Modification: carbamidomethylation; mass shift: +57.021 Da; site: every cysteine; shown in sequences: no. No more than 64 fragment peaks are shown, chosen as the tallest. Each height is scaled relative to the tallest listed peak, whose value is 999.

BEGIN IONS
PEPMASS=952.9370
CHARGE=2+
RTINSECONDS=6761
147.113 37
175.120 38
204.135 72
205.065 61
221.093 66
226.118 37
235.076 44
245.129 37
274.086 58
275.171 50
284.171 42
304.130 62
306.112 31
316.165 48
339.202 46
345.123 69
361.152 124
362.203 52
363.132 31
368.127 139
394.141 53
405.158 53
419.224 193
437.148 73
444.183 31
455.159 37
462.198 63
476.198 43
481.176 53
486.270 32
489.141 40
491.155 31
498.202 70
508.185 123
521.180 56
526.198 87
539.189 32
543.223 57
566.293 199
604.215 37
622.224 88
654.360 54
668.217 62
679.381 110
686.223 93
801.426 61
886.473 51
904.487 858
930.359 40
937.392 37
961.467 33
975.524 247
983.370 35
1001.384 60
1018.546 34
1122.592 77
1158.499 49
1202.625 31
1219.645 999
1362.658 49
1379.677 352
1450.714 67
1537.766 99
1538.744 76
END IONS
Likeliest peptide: YGM[Oxidation]SACPFAPQLFGSAGK (secure, 99%)
Chemical formula: C85H125N21O25S2 | Monoisotopic mass: 1903.8597 Da | Order not fixed by the main ion series: Y1-G2, P10-Q11
Annotated peaks:
147.113 y1
204.135 y2
205.065 int GM[Oxidation]
221.093 b2
226.118 int PQ
235.076 int M[Oxidation]S
245.129 int PF
275.171 y3
304.130 b3-CH4SO
306.112 int M[Oxidation]SA
316.165 int PFA
339.202 int PQL
362.203 y4
363.132 int GM[Oxidation]SA
368.127 b3
405.158 int CPF
419.224 y5
437.148 b4-H2O
455.159 b4
462.198 b5-CH4SO
476.198 int ACPF
486.270 int PQLF
498.202 a5
508.185 b5-H2O
526.198 b5
566.293 y6
622.224 b6-CH4SO
654.360 int PFAPQL
668.217 b6-H2O
679.381 y7
686.223 b6
886.473 y9-H2O
904.487 y9
937.392 b9-CH4SO
975.524 y10
983.370 b9-H2O
1001.384 b9
1122.592 y11
1202.625 y12-NH3
1219.645 y12
1362.658 y13-NH3
1379.677 y13
1450.714 y14

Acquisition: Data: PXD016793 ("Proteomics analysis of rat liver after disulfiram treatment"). Biological source: Rattus norvegicus. Recorded for this sample: strain: Sprague-Dawley; material: liver; treatment: none (standard diet alone); dose: 0 mg/kg body weight; medium: standard diet; time: 12 weeks. The digest was prepared with trypsin. Fragmentation: HCD; instrument: Q Exactive.